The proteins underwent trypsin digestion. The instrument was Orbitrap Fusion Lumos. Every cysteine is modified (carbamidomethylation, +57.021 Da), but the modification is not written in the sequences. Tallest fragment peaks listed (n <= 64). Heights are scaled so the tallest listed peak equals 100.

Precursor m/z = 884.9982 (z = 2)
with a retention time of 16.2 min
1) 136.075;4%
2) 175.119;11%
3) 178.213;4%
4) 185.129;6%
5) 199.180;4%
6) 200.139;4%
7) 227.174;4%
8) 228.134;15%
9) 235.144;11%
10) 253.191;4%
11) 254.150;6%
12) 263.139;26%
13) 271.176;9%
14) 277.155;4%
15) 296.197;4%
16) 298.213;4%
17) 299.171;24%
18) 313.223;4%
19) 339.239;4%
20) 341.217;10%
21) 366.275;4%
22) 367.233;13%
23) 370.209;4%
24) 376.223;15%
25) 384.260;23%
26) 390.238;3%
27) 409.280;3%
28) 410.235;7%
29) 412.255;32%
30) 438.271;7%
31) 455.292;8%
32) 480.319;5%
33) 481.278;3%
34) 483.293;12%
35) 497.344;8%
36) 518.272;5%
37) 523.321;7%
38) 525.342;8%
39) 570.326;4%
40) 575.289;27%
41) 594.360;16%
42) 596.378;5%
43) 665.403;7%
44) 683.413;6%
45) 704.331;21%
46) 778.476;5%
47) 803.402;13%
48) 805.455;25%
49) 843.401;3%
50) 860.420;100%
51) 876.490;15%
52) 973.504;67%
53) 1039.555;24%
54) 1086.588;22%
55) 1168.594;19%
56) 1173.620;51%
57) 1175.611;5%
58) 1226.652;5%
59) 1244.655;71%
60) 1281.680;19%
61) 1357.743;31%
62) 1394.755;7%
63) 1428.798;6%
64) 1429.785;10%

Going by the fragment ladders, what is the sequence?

For the precursor at m/z 884.9982 in charge state 2+, the neutral mass is 1767.982 Da.

Beginning at water plus a proton (19.018), read the y ions from the C-terminus:
y1 175.119: +156.101 = R
y ion 518.272: +343.153 = a gap (residues unknown)
y ion 575.289: +57.017 = G
y ion 704.331: +129.042 = E
y ion 803.402: +99.071 = V
y ion 860.420: +57.018 = G
y ion 973.504: +113.084 = L/I
y ion 1086.588: +113.084 = L/I
y ion 1173.620: +87.032 = S
y ion 1244.655: +71.035 = A
y ion 1357.743: +113.088 = L/I
Delta mass, final y ion to intact peptide (MH+): 411.25 = a gap (residues unknown)

In the b series, reading runs from the N-terminus and begins at a proton (1.007):
b ion 228.134: +227.127 = maybe A + R, or L/I + N, or Q + V; order not shown
b ion 341.217: +113.083 = L/I
b ion 412.255: +71.038 = A
b ion 525.342: +113.087 = L/I
b ion 596.378: +71.036 = A
b ion 683.413: +87.035 = S

Combined: [227.127 Da]LALASLLGVEG[343.153 Da]R. These steps give only the mass of each gap. Read L as L or I.

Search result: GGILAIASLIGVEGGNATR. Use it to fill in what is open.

227.127 = GGI (calculated 227.127)
343.153 = GNAT (calculated 343.149)
Whole peptide: calculated 1767.984 Da, measured 1767.982.

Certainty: almost certain, 99%
Explained peaks:
175.119  y1 +R
518.272  y5
575.289  y6 +G
704.331  y7 +E
803.402  y8 +V
860.420  y9 +G
973.504  y10 +I
1086.588  y11 +L
1173.620  y12 +S
1244.655  y13 +A
1357.743  y14 +I
228.134  b3 +GGI
341.217  b4 +L
412.255  b5 +A
525.342  b6 +I
596.378  b7 +A
683.413  b8 +S
843.401  y9-NH3
1226.652  y13-H2O
665.403  b8-H2O
778.476  b9-H2O
200.139  a3
313.223  a4
384.260  a5
497.344  a6
876.490  prec-NH3++
185.129  internal LA
199.180  internal IL-CO
227.174  internal IL
298.213  internal ILA